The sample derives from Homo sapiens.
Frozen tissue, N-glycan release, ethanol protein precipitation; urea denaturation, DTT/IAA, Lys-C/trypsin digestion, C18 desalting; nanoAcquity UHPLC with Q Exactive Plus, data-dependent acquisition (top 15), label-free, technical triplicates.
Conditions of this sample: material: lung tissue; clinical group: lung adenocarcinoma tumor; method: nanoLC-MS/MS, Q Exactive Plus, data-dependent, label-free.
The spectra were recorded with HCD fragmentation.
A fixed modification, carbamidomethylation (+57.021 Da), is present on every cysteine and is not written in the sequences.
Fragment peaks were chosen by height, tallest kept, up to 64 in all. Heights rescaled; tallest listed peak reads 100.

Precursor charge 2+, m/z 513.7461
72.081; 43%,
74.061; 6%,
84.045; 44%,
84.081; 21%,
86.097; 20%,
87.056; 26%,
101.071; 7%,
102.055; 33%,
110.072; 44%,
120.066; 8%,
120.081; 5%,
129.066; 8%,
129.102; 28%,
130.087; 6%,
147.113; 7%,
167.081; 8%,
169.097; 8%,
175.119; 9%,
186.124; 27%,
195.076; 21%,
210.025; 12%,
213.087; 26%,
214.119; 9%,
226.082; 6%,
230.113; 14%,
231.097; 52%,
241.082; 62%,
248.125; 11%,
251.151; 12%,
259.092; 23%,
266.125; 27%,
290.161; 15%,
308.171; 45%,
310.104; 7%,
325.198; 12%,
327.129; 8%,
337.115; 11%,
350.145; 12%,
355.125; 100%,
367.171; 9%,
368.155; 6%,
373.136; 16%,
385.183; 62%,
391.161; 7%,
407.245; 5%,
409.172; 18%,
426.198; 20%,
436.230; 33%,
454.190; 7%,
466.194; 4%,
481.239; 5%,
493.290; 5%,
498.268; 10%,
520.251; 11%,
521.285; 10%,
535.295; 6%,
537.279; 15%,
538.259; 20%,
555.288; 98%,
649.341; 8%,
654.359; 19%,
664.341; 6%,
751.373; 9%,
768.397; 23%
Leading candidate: EENVGLHQT
Chance of being right: 99%
Elemental formula: C42H67N13O17; Cleavages seen: 7 of 8; Species: Homo sapiens
Ion assignments: [(120.066, "y1"), (248.125, "y2"), (385.183, "y3"), (498.268, "y4"), (555.288, "y5"), (654.359, "y6"), (768.397, "y7"), (259.092, "b2"), (373.136, "b3"), (230.113, "y2-18"), (367.171, "y3-18"), (368.155, "y3-17"), (481.239, "y4-17"), (537.279, "y5-18"), (538.259, "y5-17"), (751.373, "y7-17"), (241.082, "b2-18"), (355.125, "b3-18"), (454.190, "b4-18"), (102.055, "a1"), (231.097, "a2"), (186.124, "NV-28 internal"), (214.119, "NV internal"), (251.151, "LH internal"), (266.125, "HQ internal"), (308.171, "GLH internal"), (436.230, "GLHQ internal"), (72.081, "immonium V"), (74.061, "immonium T"), (84.045, "immonium E-18"), (86.097, "immonium L/I"), (87.056, "immonium N"), (101.071, "immonium Q"), (110.072, "immonium H")]